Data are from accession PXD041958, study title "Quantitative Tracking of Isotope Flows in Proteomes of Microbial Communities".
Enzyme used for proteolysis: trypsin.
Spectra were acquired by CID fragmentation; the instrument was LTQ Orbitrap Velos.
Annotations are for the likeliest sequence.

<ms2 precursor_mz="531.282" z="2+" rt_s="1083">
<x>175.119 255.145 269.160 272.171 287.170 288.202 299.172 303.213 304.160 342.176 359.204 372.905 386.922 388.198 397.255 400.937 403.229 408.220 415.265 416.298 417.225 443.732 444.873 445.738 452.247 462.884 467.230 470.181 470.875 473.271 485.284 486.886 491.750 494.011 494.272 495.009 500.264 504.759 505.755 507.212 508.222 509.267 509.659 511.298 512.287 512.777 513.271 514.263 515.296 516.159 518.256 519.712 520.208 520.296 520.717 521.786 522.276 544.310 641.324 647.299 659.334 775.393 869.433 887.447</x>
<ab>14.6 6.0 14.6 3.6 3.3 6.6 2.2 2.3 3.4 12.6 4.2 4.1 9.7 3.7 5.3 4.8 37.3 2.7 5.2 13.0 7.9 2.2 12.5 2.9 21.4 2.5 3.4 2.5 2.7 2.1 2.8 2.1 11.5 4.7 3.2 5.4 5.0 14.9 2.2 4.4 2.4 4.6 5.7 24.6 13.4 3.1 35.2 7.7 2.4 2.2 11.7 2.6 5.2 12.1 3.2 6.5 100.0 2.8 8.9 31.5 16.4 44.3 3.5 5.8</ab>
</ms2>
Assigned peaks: 175.119: y1; 269.160: b3-H2O; 287.170: b3; 304.160: y2; 388.198: y6^2+; 397.255: b4-H2O; 403.229: y3; 415.265: b4; 443.732: y7-NH3^2+; 452.247: y7^2+; 518.256: y4; 522.276: precursor-H2O^2+; 544.310: b5; 641.324: b6-H2O; 647.299: y5; 659.334: b6; 775.393: y6; 869.433: b8-H2O; 887.447: b8
Rank 1: GTKKEDVER, 99%
Mods: none
Share of listed intensity explained: 53%
Observed mass: 1060.549 Da